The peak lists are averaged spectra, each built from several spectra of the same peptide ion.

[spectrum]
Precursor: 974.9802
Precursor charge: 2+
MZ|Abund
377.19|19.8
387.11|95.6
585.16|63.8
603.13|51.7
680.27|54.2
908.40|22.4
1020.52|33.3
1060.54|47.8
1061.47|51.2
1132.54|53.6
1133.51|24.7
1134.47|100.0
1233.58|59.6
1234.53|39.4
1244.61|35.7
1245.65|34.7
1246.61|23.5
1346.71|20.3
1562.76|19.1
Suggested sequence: [Acetyl]-AC[Carbamidomethyl]LTDLVNLNLSDTTEK - 0.90
Mods: acetylation on the N-terminus and carbamidomethylation on C2 | Elemental formula: C81H137N21O32S | Calculated mass: 1947.9459 Da | Bond coverage: 7 of 16 | Stretches of unproven order: A1-L3, T4-D5, L9-L11, S12-T14, T15-K17
Assigned peaks:
377.19,y3+
680.27,y6+
1020.52,y9+
1134.47,y10+
1233.58,y11+
1346.71,y12+
1562.76,y14+
387.11,b3+
603.13,b5+
585.16,b5-H2O+
1234.53,y11+ iso1

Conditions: The sample originates from Zea mays. Fragmentation method: HCD. Fragment masses are of low resolution, good to about 0.5 m/z.